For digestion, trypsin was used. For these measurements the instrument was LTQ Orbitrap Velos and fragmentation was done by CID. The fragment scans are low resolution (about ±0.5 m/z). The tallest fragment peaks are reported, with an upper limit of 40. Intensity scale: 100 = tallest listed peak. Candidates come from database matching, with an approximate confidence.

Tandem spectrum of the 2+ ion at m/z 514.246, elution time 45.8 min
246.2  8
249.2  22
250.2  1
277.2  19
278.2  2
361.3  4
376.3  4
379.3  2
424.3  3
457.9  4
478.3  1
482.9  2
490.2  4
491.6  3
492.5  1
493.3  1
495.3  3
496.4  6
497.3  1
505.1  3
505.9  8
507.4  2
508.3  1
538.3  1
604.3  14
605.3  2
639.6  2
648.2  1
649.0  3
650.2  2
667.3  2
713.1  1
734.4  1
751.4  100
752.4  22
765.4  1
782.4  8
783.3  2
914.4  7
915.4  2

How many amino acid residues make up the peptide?
Residue count: 8.

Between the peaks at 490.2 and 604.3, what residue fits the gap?
Spacing 114.1 -> asparagine (N), residue mass 114.0.

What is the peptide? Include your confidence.
1. IYFNEDAR - very high, 99%

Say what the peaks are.
751.4  y6+
752.4  y6+ 13C
249.2  a2+
277.2  b2+
604.3  y5+
782.4  b6+
246.2  y2+
914.4  y7+
457.9  y7++
361.3  y3+
490.2  y4+
376.3  y6++
424.3  b3+
915.4  y7+ 13C
605.3  y5+ 13C
783.3  b6+ 13C
667.3  b5+
538.3  b4+

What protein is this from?
Chaperonin GroEL (groEL, P0C923), residues 5 to 12.

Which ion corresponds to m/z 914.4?
m/z 914.4 is due to y7+, that is, the last 7 residues (YFNEDAR), charge 1+.

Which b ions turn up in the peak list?
b2, b3, b4, b5 and b6.

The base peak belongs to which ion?
The peak at m/z 751.4 belongs to y6+, i.e. the last 6 residues (FNEDAR), charge 1+.